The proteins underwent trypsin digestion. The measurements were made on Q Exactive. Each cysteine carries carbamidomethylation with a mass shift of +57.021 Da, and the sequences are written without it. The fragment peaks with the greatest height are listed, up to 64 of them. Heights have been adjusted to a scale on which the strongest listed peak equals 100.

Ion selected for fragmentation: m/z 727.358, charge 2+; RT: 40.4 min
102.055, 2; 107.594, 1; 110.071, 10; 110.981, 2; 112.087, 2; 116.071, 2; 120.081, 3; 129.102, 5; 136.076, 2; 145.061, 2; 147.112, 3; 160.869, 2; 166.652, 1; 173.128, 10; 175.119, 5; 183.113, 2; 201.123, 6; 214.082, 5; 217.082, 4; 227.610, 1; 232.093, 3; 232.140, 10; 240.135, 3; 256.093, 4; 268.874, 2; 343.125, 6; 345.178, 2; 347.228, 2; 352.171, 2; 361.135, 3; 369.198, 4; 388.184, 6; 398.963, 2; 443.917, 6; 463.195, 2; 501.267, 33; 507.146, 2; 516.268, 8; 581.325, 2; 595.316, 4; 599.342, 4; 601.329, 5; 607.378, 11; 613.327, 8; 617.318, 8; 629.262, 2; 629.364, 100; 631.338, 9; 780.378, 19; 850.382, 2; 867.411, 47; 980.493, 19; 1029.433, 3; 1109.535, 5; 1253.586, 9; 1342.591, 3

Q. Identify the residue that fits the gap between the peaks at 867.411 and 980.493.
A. Spacing 113.082 -> leucine or isoleucine (L/I), residue mass 113.084.

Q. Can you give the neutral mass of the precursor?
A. Evaluating 2 × (m/z − 1.00728) gives 1452.701 Da.

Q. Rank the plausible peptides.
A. LSGSELSYTFHGR [0.99]

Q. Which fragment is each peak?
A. 102.055 is imm. E, 110.071 is imm. H, 112.087 is imm. R-NH3, 120.081 is imm. F, 136.076 is imm. Y, 145.061 is int. SG, 173.128 is a2, 175.119 is y1, 183.113 is b2-H2O, 201.123 is b2, 214.082 is int. SGS-H2O, 217.082 is int. SE, 232.093 is int. SGS, 232.140 is y2, 240.135 is b3-H2O, 345.178 is b4, 352.171 is y3-NH3, 361.135 is int. SGSE, 369.198 is y3, 516.268 is y4, 617.318 is y5, 780.378 is y6, 850.382 is y7-NH3, 867.411 is y7, 980.493 is y8, 1109.535 is y9, 1253.586 is y11

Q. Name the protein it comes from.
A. S-adenosyl-l-methionine hydroxide adenosyltransferase family protein (FUT82_00160, A0AAE6IR48, Treponema phagedenis), residues 125 to 137; it is shared, with other genes numbering 1.

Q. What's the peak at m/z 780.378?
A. The signal at m/z 780.378 is annotated y6: the last 6 residues (YTFHGR), charge 1+.

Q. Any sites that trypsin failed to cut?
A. None present.